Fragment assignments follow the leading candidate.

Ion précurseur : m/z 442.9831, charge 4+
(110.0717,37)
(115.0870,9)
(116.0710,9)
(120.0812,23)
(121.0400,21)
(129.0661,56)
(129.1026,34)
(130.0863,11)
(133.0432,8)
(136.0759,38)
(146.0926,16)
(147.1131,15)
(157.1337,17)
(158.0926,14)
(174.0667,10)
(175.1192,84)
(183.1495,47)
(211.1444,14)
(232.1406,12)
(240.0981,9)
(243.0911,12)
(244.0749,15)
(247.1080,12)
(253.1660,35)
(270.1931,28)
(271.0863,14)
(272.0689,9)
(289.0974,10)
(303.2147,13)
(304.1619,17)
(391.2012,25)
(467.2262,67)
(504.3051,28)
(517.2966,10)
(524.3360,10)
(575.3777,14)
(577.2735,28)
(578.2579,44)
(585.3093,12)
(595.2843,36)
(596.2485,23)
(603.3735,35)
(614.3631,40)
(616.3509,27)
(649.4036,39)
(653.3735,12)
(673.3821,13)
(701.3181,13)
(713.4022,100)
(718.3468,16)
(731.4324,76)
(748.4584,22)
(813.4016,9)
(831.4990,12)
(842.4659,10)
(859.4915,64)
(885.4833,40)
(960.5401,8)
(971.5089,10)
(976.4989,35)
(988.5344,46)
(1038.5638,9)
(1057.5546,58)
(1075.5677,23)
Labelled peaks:
- 175.1192: y(1)
- 304.1619: y(2)
- 467.2262: y(3)
- 595.2843: y(4)
- 270.1931: b(2)
- 504.3051: b(4)
- 603.3735: b(5)
- 731.4324: b(6)
- 859.4915: b(7)
- 988.5344: b(8)
- 1075.5677: b(9)
- 158.0926: y(1)-NH3
- 577.2735: y(4)-H2O
- 578.2579: y(4)-NH3
- 253.1660: b(2)-NH3
- 842.4659: b(7)-NH3
- 971.5089: b(8)-NH3
- 1057.5546: b(9)-H2O
- 575.3777: a(5)
- 831.4990: a(7)
- 960.5401: a(8)
- 391.2012: internal-VQY
- 110.0717: immonium H
- 136.0759: immonium Y
ID: IRPHVQQESVQYER (prob. 99%)
Molecular formula: C76H121N25O24; Calculated monoisotopic mass: 1767.9016 Da; Error: +0.9 ppm; Intensity explained: 50%; Source protein: SFRICE_001244 (LOC118271247, A0A2H1V8B2); Precursor neutral mass: 1767.903 Da; Specificity: one end was not made by the enzyme; Order not fixed by the main ion series: I1-R2, P3-H4

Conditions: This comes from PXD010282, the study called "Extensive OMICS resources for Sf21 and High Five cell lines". The study's record names Spodoptera frugiperda and Trichoplusia ni. Sample details: strain: Sf21; material: cells; extract: tryptic peptides, high pH reversed-phase prefractionated; method: MaxQuant Andromeda peak list, HCD FTMS. The peptides result from digestion with trypsin. Processing: isotope clusters collapsed and converted to charge 1; other peaks left as measured.